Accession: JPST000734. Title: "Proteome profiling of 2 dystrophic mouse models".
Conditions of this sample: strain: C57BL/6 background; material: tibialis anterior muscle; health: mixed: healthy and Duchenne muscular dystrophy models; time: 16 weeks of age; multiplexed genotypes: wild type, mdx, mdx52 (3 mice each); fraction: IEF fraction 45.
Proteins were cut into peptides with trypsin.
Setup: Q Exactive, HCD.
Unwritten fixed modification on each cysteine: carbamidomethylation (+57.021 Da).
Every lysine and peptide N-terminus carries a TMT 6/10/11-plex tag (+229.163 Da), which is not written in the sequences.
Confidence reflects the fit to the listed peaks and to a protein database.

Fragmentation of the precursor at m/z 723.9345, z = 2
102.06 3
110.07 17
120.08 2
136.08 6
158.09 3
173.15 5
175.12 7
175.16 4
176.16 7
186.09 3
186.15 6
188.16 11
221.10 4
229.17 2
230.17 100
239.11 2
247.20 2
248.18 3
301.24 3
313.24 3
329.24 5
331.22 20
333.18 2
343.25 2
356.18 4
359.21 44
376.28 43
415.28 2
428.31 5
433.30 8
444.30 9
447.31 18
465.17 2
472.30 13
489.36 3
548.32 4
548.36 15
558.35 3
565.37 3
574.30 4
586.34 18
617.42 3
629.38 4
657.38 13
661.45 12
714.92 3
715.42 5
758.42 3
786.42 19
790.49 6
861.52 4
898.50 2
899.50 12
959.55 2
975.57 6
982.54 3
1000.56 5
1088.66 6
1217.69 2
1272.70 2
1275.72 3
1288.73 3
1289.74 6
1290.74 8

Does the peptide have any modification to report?
The answer is no.

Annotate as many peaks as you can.
ion	m/z
y1 +K	376.28
y2 +A	447.31
y3 +T	548.36
y4 +L	661.45
y5 +E	790.49
y6 +A	861.52
y7 +N	975.57
y8 +I	1088.66
b1 +E	359.21
b2 +I	472.30
b3 +N	586.34
b4 +A	657.38
b5 +E	786.42
b6 +L	899.50
b7 +T	1000.56
b7-H2O	982.54
a1	331.22
a2	444.30
a3	558.35
a4	629.38
a5	758.42
parent-H2O 2+	714.92
parent-NH3 2+	715.42
NA-CO internal	158.09
NA internal	186.09
Imm-E	102.06
intact tag	230.17

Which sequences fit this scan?
- EINAELTAK (0.99)

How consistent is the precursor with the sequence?
A theoretical m/z of 723.9320 puts the error at +3.4 ppm.

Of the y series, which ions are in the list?
y1, y2, y3, y4, y5, y6, y7 and y8.

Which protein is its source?
Myosin-2 (Myh2, G3UW82), residues 938 to 946 (other genes whose proteins hold it: 4).

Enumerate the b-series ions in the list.
b1, b2, b3, b4, b5, b6 and b7.